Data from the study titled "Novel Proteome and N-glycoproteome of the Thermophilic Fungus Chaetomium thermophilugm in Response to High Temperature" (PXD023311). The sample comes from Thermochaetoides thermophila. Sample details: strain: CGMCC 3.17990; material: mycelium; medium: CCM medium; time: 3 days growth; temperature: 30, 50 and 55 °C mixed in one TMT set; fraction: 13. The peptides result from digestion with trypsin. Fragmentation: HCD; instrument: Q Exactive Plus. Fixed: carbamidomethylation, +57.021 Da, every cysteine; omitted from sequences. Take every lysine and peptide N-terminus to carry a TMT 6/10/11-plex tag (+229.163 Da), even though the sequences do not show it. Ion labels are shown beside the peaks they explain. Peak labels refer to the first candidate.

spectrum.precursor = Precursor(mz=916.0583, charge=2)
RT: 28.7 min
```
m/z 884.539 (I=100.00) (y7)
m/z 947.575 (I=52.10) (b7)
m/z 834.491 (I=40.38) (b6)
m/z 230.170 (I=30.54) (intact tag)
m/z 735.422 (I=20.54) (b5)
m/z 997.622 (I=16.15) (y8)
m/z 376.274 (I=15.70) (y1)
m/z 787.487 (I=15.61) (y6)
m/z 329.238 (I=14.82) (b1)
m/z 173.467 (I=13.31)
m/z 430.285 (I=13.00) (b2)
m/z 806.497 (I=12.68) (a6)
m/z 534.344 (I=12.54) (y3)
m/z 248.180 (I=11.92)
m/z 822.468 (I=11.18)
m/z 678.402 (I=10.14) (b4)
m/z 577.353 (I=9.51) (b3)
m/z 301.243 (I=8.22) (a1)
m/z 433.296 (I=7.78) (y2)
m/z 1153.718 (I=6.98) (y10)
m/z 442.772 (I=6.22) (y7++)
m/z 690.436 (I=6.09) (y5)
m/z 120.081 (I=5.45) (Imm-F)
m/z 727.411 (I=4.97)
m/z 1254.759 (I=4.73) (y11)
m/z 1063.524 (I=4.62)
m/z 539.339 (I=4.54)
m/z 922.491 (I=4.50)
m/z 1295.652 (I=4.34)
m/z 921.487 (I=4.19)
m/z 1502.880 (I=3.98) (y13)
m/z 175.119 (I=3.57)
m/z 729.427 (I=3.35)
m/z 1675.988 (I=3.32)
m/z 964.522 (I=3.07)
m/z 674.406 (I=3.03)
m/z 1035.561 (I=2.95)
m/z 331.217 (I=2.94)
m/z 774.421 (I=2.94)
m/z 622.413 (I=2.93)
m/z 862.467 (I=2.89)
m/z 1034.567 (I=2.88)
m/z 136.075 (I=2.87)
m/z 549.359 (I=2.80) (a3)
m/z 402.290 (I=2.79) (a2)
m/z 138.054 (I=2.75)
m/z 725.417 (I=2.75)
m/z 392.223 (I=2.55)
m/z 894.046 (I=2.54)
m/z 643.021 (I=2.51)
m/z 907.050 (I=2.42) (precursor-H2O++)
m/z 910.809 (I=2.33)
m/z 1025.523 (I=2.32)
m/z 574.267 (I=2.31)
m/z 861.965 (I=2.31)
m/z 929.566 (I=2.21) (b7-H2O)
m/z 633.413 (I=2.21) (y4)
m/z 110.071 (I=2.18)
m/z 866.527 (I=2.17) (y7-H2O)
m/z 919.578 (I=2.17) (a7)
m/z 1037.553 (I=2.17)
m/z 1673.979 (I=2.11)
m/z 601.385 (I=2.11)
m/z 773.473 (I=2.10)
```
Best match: VTFTGVLPPGVTGK 0.99
Precursor error: -0.0 ppm | Bond coverage: 13 of 13 | Protein: Homoaconitase, mitochondrial (CTHT_0069590, G0SHD0) | Position in protein: 242-255 | Taxon: Chaetomium thermophilum | Observed mass: 1830.102 Da | Order not shown by the fragments: none